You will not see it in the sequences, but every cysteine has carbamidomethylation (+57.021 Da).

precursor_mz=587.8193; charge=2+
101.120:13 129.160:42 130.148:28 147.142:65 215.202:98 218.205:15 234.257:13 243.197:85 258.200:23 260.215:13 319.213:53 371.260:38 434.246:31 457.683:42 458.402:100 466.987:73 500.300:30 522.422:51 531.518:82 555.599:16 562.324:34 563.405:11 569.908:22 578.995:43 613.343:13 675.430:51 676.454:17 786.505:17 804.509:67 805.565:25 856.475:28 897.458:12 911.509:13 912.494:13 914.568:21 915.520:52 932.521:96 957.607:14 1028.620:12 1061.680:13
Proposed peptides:
1) LEQELKDTAK (0.60)
Precursor neutral mass: 1173.624 Da
Peak labels:
y5 562.324
y8 932.521

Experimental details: Conditions of this sample: run type: standard. The spectra were recorded with HCD fragmentation. Origin: chemical peptide synthesis.